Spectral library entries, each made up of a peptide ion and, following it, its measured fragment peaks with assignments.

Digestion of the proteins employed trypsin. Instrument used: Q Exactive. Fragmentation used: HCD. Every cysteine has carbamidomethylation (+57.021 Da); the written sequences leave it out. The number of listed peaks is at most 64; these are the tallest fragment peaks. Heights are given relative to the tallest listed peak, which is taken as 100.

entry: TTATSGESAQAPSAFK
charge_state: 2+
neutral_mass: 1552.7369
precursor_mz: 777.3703
No.	mz	rel. int.	assignment
1	549.300	100.0	y5
2	185.091	72.8	b2-H2O
3	256.127	66.3	b3-H2O
4	178.052	44.1
5	620.336	41.0	y6
6	203.101	38.4	b2
7	906.463	34.4	y9
8	130.086	31.6	y1-NH3
9	1179.556	30.4	y12
10	175.106	29.9	a2
11	1092.526	29.6	y11
12	173.091	18.8	internal TA
13	1280.599	17.8	y13
14	819.429	17.5	y8
15	294.179	17.3	y2
16	274.139	16.5	b3
17	210.024	15.2
18	748.396	14.6	y7
19	147.112	13.2	y1
20	144.047	13.1
21	879.410	12.4
22	274.102	12.0	internal SGE
23	145.096	11.0	internal TA-CO
24	357.175	10.5	b4-H2O
25	375.189	10.1	b4
26	403.195	9.6	internal PSAF
27	731.368	9.3	y7-NH3
28	157.096	8.6
29	129.101	8.4	y1-H2O
30	256.092	8.2	internal SGE-H2O
31	1035.509	8.2	y10
32	1351.646	7.8	y14
33	365.216	7.4	y3
34	242.112	7.2
35	171.075	7.1
36	159.075	6.7	internal SA
37	992.494	6.4
38	260.039	6.1
39	426.197	6.0
40	176.019	5.8
41	160.042	5.7
42	531.292	5.6	y5-H2O
43	792.382	5.5
44	446.271	5.5
45	452.248	5.2	y4
46	238.117	5.2
47	212.102	5.1
48	1152.529	5.1
49	167.081	4.3
50	175.119	3.2
51	272.123	3.1
52	141.065	3.1	internal SA-H2O
53	501.228	3.1	b6-H2O
54	358.170	3.0	internal SAQA
55	299.133	3.0
56	228.097	3.0
57	155.080	3.0	internal TA-H2O
58	187.070	3.0	internal GE
59	382.170	3.0
60	400.184	2.9
61	515.208	2.9
62	337.068	2.9
63	612.258	2.9
64	192.013	2.8
Probability correct: 99%

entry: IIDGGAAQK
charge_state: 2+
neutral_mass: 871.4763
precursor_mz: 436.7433
No.	mz	rel. int.	assignment
1	178.052	100.0
2	98.984	51.6
3	86.096	40.1	imm(L/I)
4	210.024	26.2
5	211.008	18.5
6	208.045	15.8
7	199.179	12.4	a2
8	210.949	10.7
9	160.042	10.1
10	226.018	9.4
11	129.102	7.8	y1-H2O
12	212.945	5.9
13	646.313	5.8	y7
14	101.071	5.7	imm(Q)
15	70.065	5.6
16	68.540	5.4
17	175.118	5.4
18	92.016	5.1
19	115.021	5.1
20	72.081	4.2
21	180.047	4.2
22	179.036	4.1
23	133.031	4.1
24	192.014	3.8
25	192.997	3.7
26	84.081	3.5	imm(K-NH3)
27	102.055	3.3
28	529.306	3.1
29	130.085	3.1	y1-NH3
30	84.044	3.1	imm(Q-NH3)
31	110.071	3.0
32	206.029	2.9
33	147.112	2.8	y1
34	85.011	2.7
35	96.955	2.6
36	208.952	2.6
37	224.040	2.5
38	531.285	2.4	y6
39	227.174	2.3	b2
40	76.997	2.2
41	275.170	2.1	y2
42	426.734	2.1
43	161.026	2.1
44	134.026	2.1
45	372.148	2.0
46	111.116	2.0
47	88.039	1.9	imm(D)
48	68.536	1.8
49	346.206	1.8	y3
50	178.040	1.8
51	210.041	1.7
52	200.102	1.3
53	244.165	1.3
54	190.035	1.2
55	104.053	1.2
56	227.003	1.2
57	75.000	1.2
58	198.086	1.1
59	417.243	1.1	y4
60	647.305	1.1
61	116.994	1.0
62	129.065	1.0
63	87.055	1.0
Probability correct: 99%